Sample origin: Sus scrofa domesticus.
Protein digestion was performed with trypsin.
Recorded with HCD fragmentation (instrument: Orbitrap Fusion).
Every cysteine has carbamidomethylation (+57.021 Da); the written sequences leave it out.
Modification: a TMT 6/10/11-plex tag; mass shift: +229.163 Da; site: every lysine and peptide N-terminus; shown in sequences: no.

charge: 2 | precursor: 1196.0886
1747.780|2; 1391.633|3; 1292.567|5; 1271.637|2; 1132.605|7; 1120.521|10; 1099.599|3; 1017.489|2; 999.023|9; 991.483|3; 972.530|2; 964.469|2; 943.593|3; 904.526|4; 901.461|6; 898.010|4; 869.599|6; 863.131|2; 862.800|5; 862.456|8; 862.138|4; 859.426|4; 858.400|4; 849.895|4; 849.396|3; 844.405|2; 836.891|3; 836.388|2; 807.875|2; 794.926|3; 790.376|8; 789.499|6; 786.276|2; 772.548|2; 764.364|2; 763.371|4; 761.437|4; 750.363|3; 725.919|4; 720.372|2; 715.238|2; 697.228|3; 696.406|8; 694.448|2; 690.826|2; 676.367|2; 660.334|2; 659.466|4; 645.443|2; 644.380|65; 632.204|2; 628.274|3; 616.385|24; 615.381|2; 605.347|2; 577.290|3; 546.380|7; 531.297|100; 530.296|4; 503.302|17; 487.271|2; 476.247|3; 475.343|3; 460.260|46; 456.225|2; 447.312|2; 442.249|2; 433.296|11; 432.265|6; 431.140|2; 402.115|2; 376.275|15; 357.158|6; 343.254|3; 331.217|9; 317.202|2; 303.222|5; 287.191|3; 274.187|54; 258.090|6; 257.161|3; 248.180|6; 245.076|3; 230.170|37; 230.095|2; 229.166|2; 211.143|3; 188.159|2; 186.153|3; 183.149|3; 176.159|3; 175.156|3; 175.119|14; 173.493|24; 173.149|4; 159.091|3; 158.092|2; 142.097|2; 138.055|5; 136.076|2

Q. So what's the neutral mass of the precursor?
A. Result 2390.163 Da; calc: (m/z − 1.00728) × 2.

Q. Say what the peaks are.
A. {"y1-NH3": 158.092, "immonium W": 159.091, "y1": 175.119, "internal-IP-CO": 183.149, "internal-IP": 211.143, "internal-PC-CO": 230.095, "tag ion": 230.170, "internal-DE": 245.076, "y2-NH3": 257.161, "internal-PC": 258.090, "y2": 274.187, "a1": 303.222, "b1": 331.217, "internal-PCV": 357.158, "internal-GDEE": 431.140, "a2": 432.265, "b2-H2O": 442.249, "internal-PCVV": 456.225, "b2": 460.260, "y4": 476.247, "a3": 503.302, "b3": 531.297, "y5": 577.290, "a4": 616.385, "internal-PCVVGD": 628.274, "b4": 644.380, "y6": 763.371, "b6": 901.461, "y8": 991.483, "b8": 1099.599, "y9": 1120.521, "b10": 1271.637, "y11": 1292.567, "y12": 1391.633, "y15": 1747.780}

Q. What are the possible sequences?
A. TEAIPCVVGDEEVWTSDVR
P(correct): 99%

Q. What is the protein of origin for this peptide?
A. Multifunctional fusion protein (A0A8D0W9Q0), residues 115 to 133; the same sequence is also encoded elsewhere (other genes: 23).

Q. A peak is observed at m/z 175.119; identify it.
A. m/z 175.119 is identified as y1, representing the last residue (R), charge 1+.

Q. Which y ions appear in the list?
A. y1, y2, y4, y5, y6, y8, y9, y11, y12 and y15.

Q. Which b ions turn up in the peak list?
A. b1, b2, b3, b4, b6, b8 and b10.